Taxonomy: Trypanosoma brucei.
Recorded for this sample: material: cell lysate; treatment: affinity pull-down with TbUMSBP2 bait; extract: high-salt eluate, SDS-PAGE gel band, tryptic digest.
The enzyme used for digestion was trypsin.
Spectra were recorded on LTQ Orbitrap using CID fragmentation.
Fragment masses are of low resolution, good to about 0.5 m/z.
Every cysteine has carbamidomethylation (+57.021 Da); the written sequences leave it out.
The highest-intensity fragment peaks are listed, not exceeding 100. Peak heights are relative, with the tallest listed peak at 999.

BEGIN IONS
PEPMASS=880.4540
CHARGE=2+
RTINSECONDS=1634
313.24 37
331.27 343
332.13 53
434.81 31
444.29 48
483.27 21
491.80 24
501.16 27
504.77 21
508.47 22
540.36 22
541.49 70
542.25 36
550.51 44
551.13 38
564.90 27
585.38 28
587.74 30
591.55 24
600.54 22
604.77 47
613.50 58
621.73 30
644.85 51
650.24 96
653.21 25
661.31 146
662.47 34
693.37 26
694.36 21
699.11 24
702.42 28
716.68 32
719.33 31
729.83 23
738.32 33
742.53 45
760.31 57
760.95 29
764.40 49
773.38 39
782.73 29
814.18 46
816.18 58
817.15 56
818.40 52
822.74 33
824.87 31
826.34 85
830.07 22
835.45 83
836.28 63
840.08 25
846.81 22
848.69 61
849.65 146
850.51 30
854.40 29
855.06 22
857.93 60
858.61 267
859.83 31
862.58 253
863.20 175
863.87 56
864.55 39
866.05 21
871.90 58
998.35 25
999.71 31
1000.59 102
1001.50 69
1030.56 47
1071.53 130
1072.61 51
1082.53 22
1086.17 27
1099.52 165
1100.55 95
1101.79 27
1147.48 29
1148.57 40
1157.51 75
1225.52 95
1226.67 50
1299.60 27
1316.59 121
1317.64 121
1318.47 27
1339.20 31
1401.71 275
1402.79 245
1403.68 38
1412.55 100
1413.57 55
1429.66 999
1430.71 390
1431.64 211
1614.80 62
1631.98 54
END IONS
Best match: RGALGGTCLNVGCIPSK
Assignment confidence: 99%
Modified residues: only the fixed ones | Chemical formula: C72H126N24O23S2 | Error: +3.7 ppm | Explained intensity: 46% | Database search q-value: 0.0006 | Protein match: Dihydrolipoyl dehydrogenase (Q04933) | Species: Trypanosoma brucei | Observed mass: 1758.893 Da | Order not shown by the fragments: R1-A3, L4-T7, L9-N10, G12-C13, P15-K17
Peaks accounted for: 331.27 = y3; 444.29 = y4; 661.31 = y6; 760.31 = y7; 1147.48 = y10; 738.32 = y14(2+); 773.38 = b8; 1000.59 = b10; 1099.52 = b11; 1316.59 = b13; 1429.66 = b14; 313.24 = y3-H2O; 1082.53 = b11-NH3; 1299.60 = b13-NH3; 1412.55 = b14-NH3; 585.38 = a7; 1071.53 = a11; 1401.71 = a14; 662.47 = y6 isotope; 1001.50 = b10 isotope; 1100.55 = b11 isotope; 1317.64 = b13 isotope; 1413.57 = b14-NH3 isotope; 1430.71 = b14 isotope